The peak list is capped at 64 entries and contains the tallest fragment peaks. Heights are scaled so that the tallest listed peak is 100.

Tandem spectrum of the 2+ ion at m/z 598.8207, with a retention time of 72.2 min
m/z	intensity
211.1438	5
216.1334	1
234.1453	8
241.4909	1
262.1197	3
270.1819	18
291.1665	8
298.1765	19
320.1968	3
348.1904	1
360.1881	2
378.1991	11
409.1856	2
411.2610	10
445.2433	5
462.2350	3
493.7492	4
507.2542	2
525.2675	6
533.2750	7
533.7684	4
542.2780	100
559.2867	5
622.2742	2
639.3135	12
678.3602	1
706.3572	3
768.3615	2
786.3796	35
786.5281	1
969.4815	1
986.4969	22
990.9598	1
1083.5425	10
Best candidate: LPK(+72.02)FNFSGSK [favoured]
Precursor neutral mass: 1195.627 Da
Explained peaks: 211.1438: b2, 216.1334: y2-H2O, 234.1453: y2, 262.1197: int(FN), 270.1819: int(PK(+72.02)-CO), 291.1665: y3, 298.1765: int(PK(+72.02)), 320.1968: int(K(+72.02)F-CO), 348.1904: int(K(+72.02)F), 360.1881: y4-H2O, 378.1991: y4, 409.1856: int(FNF), 411.2610: b3, 445.2433: int(PK(+72.02)F), 462.2350: int(K(+72.02)FN), 493.7492: y8 2+, 507.2542: y5-H2O, 525.2675: y5, 533.2750: y9-H2O 2+, 533.7684: y9-NH3 2+, 542.2780: y9 2+, 559.2867: int(PK(+72.02)FN), 639.3135: y6, 706.3572: int(PK(+72.02)FNF), 768.3615: y7-H2O, 786.3796: y7, 986.4969: y8, 1083.5425: y9

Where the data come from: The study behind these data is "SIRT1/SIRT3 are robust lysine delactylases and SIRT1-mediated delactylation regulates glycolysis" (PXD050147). This one is from Homo sapiens. The proteins were cleaved with trypsin. These are HCD spectra acquired on Q Exactive HF.